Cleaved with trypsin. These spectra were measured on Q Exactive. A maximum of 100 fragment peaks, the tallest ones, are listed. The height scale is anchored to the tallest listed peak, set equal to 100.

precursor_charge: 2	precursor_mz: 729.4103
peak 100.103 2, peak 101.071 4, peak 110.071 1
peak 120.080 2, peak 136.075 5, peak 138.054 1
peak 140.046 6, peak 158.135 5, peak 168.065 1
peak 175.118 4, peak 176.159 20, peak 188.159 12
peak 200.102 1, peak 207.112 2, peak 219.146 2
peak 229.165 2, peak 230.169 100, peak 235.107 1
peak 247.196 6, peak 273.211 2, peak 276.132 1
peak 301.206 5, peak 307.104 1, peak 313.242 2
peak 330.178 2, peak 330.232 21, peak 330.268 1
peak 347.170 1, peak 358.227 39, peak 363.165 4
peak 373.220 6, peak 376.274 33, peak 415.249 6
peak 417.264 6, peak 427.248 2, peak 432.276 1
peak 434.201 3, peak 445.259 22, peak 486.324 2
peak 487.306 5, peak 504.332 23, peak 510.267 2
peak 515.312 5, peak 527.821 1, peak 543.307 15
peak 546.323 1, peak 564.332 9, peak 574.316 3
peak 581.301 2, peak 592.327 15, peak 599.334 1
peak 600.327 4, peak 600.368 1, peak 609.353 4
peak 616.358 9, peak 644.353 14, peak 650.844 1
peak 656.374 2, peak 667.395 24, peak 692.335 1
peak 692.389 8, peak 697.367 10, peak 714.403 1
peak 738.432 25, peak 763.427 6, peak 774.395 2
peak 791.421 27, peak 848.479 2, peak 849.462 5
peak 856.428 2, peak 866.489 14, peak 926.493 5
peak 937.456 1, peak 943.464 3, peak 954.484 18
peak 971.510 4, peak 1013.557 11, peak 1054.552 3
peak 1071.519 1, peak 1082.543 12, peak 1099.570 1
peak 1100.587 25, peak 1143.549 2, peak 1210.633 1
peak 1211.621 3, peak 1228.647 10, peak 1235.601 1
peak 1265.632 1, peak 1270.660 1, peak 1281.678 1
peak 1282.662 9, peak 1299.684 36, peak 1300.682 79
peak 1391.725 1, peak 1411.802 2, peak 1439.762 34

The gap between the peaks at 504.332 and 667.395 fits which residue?
A gap of 163.063 fits tyrosine (Y), residue mass 163.063.

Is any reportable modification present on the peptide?
Yes. Modification list: a TMT 6/10/11-plex tag on the N-terminus and a TMT 6/10/11-plex tag on K8.

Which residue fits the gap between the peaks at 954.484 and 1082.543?
The gap amounts to 128.059; the matching residue is glutamine (Q) at residue mass 128.059.

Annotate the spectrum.
ion	m/z
imm(Q)	101.071
imm(F)	120.080
imm(Y)	136.075
int QA	200.102
int SF-CO	207.112
cleaved tag	230.169
int SF	235.107
int FQ	276.132
a1	330.232
int FQA	347.170
b1	358.227
int SFQ	363.165
y1	376.274
a2	417.264
b2-H2O	427.248
int SFQA	434.201
b2	445.259
y2-H2O	486.324
y2-NH3	487.306
y2	504.332
a3	564.332
b3-H2O	574.316
b3	592.327
y3	667.395
y4	738.432
a5	763.427
b5-NH3	774.395
b5	791.421
y5-NH3	849.462
y5	866.489
a6	926.493
b6-NH3	937.456
b6	954.484
y6	1013.557
a7	1054.552
b7	1082.543
y7	1100.587

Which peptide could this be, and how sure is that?
[TMT6plex]-QSFQAYQK[TMT6plex]
P(correct): 0.99

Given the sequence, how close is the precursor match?
By calculation the m/z is 729.4113, which means an error of -1.3 ppm.

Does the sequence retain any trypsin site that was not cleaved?
Missed cleavages: none.

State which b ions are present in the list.
b1, b2, b3, b5, b6 and b7.

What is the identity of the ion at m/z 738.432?
Peak m/z 738.432 -> y4: the last 4 residues (AYQK), charge 1+.